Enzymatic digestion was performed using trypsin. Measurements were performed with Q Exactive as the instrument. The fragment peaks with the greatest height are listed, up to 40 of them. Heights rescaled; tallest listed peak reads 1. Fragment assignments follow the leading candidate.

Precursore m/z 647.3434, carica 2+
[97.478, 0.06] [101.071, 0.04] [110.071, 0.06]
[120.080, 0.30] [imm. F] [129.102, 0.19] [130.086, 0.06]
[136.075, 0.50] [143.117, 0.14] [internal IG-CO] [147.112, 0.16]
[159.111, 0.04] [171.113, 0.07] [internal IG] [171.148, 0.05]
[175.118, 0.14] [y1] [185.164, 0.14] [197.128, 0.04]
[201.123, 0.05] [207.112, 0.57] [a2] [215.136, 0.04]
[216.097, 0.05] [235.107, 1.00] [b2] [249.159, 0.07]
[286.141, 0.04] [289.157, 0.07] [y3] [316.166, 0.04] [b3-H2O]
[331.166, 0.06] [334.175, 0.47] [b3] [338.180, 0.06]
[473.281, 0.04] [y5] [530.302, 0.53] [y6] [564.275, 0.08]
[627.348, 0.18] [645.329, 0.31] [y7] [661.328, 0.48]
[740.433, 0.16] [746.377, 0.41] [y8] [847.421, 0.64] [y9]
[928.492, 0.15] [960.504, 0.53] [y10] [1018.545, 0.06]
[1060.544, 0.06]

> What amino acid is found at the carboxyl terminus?
Arginine, symbol R.

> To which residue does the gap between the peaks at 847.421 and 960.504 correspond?
The step is 113.083; leucine or isoleucine (L/I) has residue mass 113.084 and matches it.

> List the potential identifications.
SFVLTTN[Deamidated]GAIGGR, probability 99%

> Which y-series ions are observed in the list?
y1, y3, y5, y6, y7, y8, y9 and y10.

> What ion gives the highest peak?
The identity of the m/z 235.107 peak is b2: the first 2 residues (SF), charge 1+.

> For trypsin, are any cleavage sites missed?
No, none.